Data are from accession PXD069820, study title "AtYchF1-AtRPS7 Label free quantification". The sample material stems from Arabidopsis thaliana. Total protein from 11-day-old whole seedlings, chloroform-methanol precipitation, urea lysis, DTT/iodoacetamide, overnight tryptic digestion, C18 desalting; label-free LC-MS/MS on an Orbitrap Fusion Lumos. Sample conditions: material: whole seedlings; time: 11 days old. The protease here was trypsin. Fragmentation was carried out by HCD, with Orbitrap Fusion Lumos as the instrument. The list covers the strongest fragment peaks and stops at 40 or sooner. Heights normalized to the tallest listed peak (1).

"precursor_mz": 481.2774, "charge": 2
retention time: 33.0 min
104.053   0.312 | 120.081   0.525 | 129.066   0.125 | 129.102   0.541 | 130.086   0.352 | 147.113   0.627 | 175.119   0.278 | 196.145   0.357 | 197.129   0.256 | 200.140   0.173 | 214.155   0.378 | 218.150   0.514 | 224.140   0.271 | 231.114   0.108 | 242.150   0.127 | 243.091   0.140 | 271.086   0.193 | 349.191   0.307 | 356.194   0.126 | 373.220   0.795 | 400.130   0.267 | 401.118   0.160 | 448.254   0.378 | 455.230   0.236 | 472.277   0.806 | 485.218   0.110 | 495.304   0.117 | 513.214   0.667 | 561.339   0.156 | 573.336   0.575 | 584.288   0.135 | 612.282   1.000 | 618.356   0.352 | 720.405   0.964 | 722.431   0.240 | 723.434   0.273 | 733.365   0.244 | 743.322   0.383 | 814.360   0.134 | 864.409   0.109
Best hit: QLFVVARE
Confidence in the match: 0.65
Precursor neutral mass: 960.540 Da
What each peak is: 573.336 -> y5; 720.405 -> y6; 242.150 -> b2; 224.140 -> b2-H2O; 214.155 -> a2; 472.277 -> parent-H2O²⁺; 120.081 -> imm. F